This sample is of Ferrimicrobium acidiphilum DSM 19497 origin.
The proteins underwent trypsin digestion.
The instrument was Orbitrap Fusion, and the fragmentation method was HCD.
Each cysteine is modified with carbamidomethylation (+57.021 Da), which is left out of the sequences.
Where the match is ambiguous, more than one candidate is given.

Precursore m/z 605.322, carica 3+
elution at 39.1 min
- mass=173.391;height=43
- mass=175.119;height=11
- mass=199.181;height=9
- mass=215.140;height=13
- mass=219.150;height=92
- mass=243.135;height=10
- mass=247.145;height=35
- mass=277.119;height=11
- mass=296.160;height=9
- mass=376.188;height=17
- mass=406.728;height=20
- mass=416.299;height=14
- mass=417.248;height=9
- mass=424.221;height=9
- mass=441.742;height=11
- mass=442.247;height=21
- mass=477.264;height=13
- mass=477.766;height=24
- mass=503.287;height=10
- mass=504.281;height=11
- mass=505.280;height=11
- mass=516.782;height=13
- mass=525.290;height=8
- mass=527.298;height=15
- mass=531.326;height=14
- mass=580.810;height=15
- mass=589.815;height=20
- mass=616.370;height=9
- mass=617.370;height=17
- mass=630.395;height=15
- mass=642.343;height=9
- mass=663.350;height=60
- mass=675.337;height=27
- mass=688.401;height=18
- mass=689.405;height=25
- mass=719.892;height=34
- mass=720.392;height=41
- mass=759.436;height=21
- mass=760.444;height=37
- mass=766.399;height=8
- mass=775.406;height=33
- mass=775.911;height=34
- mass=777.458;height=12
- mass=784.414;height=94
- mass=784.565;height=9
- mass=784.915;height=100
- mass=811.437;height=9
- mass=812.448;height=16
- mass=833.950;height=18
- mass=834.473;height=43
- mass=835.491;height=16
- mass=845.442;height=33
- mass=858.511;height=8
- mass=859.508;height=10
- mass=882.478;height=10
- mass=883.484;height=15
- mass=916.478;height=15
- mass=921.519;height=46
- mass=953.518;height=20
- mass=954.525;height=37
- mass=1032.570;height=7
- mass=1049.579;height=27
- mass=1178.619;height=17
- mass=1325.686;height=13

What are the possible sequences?
FVELFEQSGFVDLKR
Chance of being right: 0.99

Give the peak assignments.
* 175.119 = y1
* 416.299 = y3
* 531.326 = y4
* 630.395 = y5
* 777.458 = y6
* 921.519 = y8
* 1049.579 = y9
* 525.290 = y9²⁺
* 1178.619 = y10
* 589.815 = y10²⁺
* 1325.686 = y11
* 663.350 = y11²⁺
* 719.892 = y12²⁺
* 784.414 = y13²⁺
* 833.950 = y14²⁺
* 247.145 = b2
* 376.188 = b3
* 760.444 = y6-NH3
* 516.782 = y9-NH3²⁺
* 580.810 = y10-H2O²⁺
* 775.406 = y13-H2O²⁺
* 219.150 = a2
* 215.140 = int EL-CO
* 243.135 = int EL
* 277.119 = int FE
* 720.392 = y12²⁺ isotope
* 775.911 = y13-H2O²⁺ isotope
* 784.915 = y13²⁺ isotope

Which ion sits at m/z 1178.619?
The ion at m/z 1178.619 is y10, corresponding to the last 10 residues (EQSGFVDLKR), charge 1+.

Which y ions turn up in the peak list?
y1, y3, y4, y5, y6, y8, y9, y10, y11, y12, y13 and y14.